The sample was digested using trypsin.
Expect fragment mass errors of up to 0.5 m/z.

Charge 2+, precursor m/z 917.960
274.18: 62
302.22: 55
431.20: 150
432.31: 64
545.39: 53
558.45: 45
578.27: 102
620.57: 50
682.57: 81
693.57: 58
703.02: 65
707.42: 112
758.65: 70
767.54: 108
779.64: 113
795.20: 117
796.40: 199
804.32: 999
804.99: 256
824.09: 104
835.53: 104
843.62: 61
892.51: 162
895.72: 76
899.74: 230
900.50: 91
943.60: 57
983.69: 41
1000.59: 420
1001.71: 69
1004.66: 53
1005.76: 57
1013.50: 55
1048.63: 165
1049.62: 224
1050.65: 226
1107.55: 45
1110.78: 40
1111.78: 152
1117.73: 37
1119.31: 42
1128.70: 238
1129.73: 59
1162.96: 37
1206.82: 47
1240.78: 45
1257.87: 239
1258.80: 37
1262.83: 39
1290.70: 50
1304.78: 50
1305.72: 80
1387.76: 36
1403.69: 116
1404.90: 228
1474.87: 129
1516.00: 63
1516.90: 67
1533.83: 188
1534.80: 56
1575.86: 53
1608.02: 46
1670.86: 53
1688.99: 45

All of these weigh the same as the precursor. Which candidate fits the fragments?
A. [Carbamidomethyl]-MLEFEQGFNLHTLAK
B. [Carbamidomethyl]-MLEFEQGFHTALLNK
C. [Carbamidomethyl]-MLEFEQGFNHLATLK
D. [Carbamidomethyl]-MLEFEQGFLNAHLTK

Option C. Matched b and y ions stand at 20 for A, 18 for B, 24 for C and 18 for D.

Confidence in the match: 0.90
Peak labels:
a2: 274.18
b2: 302.22
b3: 431.20
y5: 545.39
b4: 578.27
y6: 682.57
b5: 707.42
y13^2: 767.54
y7-NH3 or b13-H2O^2: 779.64
y7: 796.40
y14^2: 824.09
b6: 835.53
b7: 892.51
y8: 943.60
y9-NH3: 983.69
y9: 1000.59
y9 13C: 1001.71
y10-H2O: 1110.78
y10-NH3: 1111.78
y10: 1128.70
y10 13C: 1129.73
y11-NH3: 1240.78
y11: 1257.87
y11 13C: 1258.80
b10: 1290.70
y12-NH3: 1387.76
b11: 1403.69
y12: 1404.90
b12: 1474.87
y13-H2O: 1516.00
y13-NH3: 1516.90
y13: 1533.83
y13 13C: 1534.80
b13: 1575.86
b14-H2O: 1670.86
b14: 1688.99